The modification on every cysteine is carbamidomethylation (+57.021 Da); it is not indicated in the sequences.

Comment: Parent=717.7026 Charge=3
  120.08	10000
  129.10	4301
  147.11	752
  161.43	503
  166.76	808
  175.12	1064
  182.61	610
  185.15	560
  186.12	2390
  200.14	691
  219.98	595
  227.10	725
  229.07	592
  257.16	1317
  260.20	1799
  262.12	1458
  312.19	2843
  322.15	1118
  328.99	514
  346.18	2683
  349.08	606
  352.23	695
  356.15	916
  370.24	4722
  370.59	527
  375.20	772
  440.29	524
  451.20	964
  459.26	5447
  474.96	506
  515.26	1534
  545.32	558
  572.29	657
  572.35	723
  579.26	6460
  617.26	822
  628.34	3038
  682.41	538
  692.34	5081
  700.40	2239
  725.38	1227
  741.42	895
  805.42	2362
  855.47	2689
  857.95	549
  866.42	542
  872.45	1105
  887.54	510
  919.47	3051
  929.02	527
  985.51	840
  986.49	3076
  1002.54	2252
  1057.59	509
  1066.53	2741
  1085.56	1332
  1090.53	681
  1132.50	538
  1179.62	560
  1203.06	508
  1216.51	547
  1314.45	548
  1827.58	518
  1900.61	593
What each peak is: b3-H2O^2 120.08, y1 175.12, internal GK 186.12, internal PE 227.10, b3 257.16, internal FN 262.12, y2 322.15, b4-H2O 352.23, internal PEE 356.15, b4 370.24, internal FNL 375.20, y3 451.20, y4-CH4SO 515.26, y4 579.26, internal PEEFN 617.26, y5-CH4SO 628.34, y5 692.34, b7 725.38, y6-CH4SO 741.42, y6 805.42, y7-CH4SO 855.47, b8 872.45, y7 919.47, b9 986.49, y8-CH4SO 1002.54, y8 1066.53, b10 1085.56
Suggested sequence: AGKIPEEFNVFNLIQEM(+15.99)R [very high, 99%]
PTMs: oxidation on M17 | Error: +1.4 ppm | Organism: Homo sapiens | Measured neutral mass: 2150.086 Da | Order not shown by the fragments: A1-K3, P5-E7

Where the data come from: The biological material was derived from Homo sapiens. Peptides were generated by digestion with trypsin. Note that fragmentation was by HCD.